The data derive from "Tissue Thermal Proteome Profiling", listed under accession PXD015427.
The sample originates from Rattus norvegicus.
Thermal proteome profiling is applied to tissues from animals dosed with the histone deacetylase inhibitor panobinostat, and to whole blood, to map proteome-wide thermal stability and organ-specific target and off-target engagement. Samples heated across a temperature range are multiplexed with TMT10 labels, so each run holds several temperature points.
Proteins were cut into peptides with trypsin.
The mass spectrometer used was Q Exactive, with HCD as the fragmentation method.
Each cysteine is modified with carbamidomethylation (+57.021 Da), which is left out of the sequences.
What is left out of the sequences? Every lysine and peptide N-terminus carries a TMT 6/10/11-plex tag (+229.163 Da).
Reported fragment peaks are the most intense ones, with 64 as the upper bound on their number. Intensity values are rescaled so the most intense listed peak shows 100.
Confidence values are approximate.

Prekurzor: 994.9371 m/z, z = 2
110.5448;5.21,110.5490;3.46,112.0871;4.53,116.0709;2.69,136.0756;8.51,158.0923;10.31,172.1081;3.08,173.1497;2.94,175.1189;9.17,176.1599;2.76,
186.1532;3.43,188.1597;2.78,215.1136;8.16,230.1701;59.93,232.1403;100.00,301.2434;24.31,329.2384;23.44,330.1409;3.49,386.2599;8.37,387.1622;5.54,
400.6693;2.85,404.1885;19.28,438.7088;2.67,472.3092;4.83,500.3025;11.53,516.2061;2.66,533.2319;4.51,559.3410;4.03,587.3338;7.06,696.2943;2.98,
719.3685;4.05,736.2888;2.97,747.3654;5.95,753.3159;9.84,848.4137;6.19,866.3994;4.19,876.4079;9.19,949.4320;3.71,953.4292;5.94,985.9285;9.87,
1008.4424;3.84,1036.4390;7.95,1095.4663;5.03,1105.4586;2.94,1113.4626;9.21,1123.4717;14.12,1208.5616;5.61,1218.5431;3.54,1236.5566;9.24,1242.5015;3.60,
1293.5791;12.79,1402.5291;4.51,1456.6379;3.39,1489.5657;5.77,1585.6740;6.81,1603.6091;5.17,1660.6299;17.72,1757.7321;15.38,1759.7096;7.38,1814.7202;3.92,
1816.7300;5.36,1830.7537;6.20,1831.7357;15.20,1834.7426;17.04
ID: VGNSCECSLGYEGDGR - secure
PTMs: only the fixed ones
Intensity explained: 84%
Bond coverage: 14 of 15
Protein match: Stabilin 1 (Stab1, D3ZWH1)
Protein's organism: Rattus norvegicus
Observed mass: 1987.860 Da
Order not shown by the fragments: G13-D14
Assigned peaks:
110.5448;5.21 <?>,110.5490;3.46 <?>,112.0871;4.53 <Imm-R-NH3>,116.0709;2.69 <?>,136.0756;8.51 <Imm-Y>,158.0923;10.31 <y(1)-NH3>,172.1081;3.08 <?>,173.1497;2.94 <?>,175.1189;9.17 <y(1)>,176.1599;2.76 <?>,
186.1532;3.43 <?>,188.1597;2.78 <?>,215.1136;8.16 <y(2)-NH3>,230.1701;59.93 <whole tag>,232.1403;100.00 <y(2)>,301.2434;24.31 <a(1)>,329.2384;23.44 <b(1)>,330.1409;3.49 <y(3)-NH3>,386.2599;8.37 <b(2)>,387.1622;5.54 <y(4)-NH3>,
400.6693;2.85 <?>,404.1885;19.28 <y(4)>,438.7088;2.67 <?>,472.3092;4.83 <a(3)>,500.3025;11.53 <b(3)>,516.2061;2.66 <y(5)-NH3>,533.2319;4.51 <y(5)>,559.3410;4.03 <a(4)>,587.3338;7.06 <b(4)>,696.2943;2.98 <y(6)>,
719.3685;4.05 <a(5)>,736.2888;2.97 <y(7)-NH3>,747.3654;5.95 <b(5)>,753.3159;9.84 <y(7)>,848.4137;6.19 <a(6)>,866.3994;4.19 <y(8)>,876.4079;9.19 <b(6)>,949.4320;3.71 <?>,953.4292;5.94 <y(9)>,985.9285;9.87 <precursor-H2O²⁺>,
1008.4424;3.84 <a(7)>,1036.4390;7.95 <b(7)>,1095.4663;5.03 <?>,1105.4586;2.94 <b(8)-H2O>,1113.4626;9.21 <y(10)>,1123.4717;14.12 <b(8)>,1208.5616;5.61 <a(9)>,1218.5431;3.54 <b(9)-H2O>,1236.5566;9.24 <b(9)>,1242.5015;3.60 <y(11)>,
1293.5791;12.79 <b(10)>,1402.5291;4.51 <y(12)>,1456.6379;3.39 <b(11)>,1489.5657;5.77 <y(13)>,1585.6740;6.81 <b(12)>,1603.6091;5.17 <y(14)>,1660.6299;17.72 <y(15)>,1757.7321;15.38 <b(14)>,1759.7096;7.38 <?>,1814.7202;3.92 <?>,
1816.7300;5.36 <?>,1830.7537;6.20 <?>,1831.7357;15.20 <?>,1834.7426;17.04 <?>